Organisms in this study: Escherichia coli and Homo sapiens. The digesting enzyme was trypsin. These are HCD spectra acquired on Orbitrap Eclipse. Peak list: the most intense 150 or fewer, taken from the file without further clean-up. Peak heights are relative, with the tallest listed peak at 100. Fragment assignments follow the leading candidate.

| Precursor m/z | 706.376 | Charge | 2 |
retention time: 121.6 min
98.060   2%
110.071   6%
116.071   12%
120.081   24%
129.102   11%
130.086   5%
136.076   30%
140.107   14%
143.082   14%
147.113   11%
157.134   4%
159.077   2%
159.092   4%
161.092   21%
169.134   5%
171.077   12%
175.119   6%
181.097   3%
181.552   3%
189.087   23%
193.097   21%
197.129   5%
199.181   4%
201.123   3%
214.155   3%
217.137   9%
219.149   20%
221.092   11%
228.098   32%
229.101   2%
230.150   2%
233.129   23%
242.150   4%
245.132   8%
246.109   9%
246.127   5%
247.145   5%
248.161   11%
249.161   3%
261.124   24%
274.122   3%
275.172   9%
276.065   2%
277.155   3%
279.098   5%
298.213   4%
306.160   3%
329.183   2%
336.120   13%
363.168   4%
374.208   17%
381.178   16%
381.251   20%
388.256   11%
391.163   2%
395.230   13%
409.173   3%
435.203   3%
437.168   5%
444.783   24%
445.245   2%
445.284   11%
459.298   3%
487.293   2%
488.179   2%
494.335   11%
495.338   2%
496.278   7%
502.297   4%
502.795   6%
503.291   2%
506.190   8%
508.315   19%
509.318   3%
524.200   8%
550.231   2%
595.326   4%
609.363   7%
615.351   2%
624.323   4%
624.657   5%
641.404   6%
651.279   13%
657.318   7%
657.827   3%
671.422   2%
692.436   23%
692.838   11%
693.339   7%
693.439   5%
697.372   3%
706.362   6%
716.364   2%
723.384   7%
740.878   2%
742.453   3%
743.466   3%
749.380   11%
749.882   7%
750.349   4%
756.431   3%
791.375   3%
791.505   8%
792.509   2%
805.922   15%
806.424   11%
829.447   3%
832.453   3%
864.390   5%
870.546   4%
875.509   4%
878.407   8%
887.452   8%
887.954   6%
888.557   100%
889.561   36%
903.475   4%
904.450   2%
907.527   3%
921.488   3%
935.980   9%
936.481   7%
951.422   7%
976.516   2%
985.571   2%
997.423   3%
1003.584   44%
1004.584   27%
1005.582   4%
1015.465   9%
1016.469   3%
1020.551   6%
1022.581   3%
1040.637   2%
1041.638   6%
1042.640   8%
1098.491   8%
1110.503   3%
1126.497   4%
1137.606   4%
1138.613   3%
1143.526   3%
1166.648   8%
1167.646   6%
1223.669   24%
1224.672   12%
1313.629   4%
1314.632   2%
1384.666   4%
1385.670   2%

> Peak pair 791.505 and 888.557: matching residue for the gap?
gap=97.052; residue=proline (P); residue mass=97.053

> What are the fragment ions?
| m/z | ion |
|---|---|
| 147.11 | y1 +K |
| 248.16 | y2 +T |
| 395.23 | y3 +F |
| 508.32 | y4 +L |
| 692.44 | y5 +K[Propionyl] |
| 791.51 | y6 +V |
| 888.56 | y7 +P |
| 444.78 | y7 2+ |
| 1003.58 | y8 +D |
| 502.30 | y8 2+ |
| 1166.65 | y9 +Y |
| 1223.67 | y10 +G |
| 189.09 | b2 +ST |
| 246.11 | b3 +G |
| 409.17 | b4 +Y |
| 524.20 | b5 +D |
| 904.45 | b8 +PVK[Propionyl] |
| 129.10 | y1-H2O |
| 130.09 | y1-NH3 |
| 230.15 | y2-H2O |
| 870.55 | y7-H2O |
| 985.57 | y8-H2O |
| 171.08 | b2-H2O |
| 228.10 | b3-H2O |
| 391.16 | b4-H2O |
| 506.19 | b5-H2O |
| 624.32 | b11-H2O 2+ |
| 161.09 | a2 |
| 381.18 | a4 |
| 697.37 | p-H2O 2+ |
| 159.08 | int TG |
| 169.13 | int PV-CO |
| 193.10 | int GY-CO |
| 197.13 | int PV |
| 221.09 | int GY |
| 279.10 | int YD |
| 298.21 | int K[Propionyl]L |
| 336.12 | int GYD |
| 381.25 | int PVK[Propionyl] |
| 437.17 | int TGYD |
| 445.28 | int K[Propionyl]LF |
| 494.34 | int PVK[Propionyl]L |
| 496.28 | int DPVK[Propionyl] |
| 641.40 | int PVK[Propionyl]LF |
| 742.45 | int PVK[Propionyl]LFT |
| 120.08 | Imm-F |
| 136.08 | Imm-Y |
| 229.10 | b3-H2O iso1 |
| 495.34 | int PVK[Propionyl]L iso1 |
| 509.32 | y4 iso1 |
| 693.44 | y5 iso1 |
| 792.51 | y6 iso1 |
| 889.56 | y7 iso1 |
| 1004.58 | y8 iso1 |
| 1005.58 | y8 iso2 |
| 1167.65 | y9 iso1 |
| 1224.67 | y10 iso1 |

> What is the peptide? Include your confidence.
{"STGYDPVK[Propionyl]LFTK": "probable, 90%"}

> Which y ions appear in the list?
y1, y2, y3, y4, y5, y6, y7, y8, y9 and y10.

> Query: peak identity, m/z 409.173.
The ion observed at m/z 409.173 is b4. It represents the first 4 residues (STGY), charge 1+.